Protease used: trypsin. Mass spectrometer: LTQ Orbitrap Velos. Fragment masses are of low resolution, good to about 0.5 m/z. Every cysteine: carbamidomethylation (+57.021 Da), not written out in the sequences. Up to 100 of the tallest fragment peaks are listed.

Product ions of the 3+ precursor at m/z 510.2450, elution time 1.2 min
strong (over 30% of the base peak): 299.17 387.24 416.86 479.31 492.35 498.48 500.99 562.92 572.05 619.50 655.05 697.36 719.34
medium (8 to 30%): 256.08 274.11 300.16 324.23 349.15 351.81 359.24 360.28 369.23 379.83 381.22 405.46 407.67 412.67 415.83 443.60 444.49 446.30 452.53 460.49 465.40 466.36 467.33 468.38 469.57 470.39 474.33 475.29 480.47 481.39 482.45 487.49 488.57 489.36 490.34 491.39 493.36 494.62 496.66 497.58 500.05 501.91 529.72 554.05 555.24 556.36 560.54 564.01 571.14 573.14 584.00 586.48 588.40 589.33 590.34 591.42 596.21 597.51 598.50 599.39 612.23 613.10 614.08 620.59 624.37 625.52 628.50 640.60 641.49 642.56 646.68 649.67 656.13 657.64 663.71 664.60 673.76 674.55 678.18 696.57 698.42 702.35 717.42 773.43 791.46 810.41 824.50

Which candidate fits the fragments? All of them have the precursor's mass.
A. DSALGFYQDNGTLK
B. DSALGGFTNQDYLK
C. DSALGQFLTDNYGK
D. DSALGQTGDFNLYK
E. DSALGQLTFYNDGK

C.

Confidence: secure, 99%
Peak assignments:
- 256.08: b3-H2O
- 274.11: b3
- 360.28: b7(2+)
- 369.23: b4-H2O
- 387.24: b4
- 416.86: b8(2+)
- 467.33: b9(2+)
- 479.31: y8(2+)
- 572.05: y10(2+)
- 596.21: y5
- 628.50: y11(2+)
- 697.36: y6
- 698.42: y6 iso1
- 719.34: b7
- 810.41: y7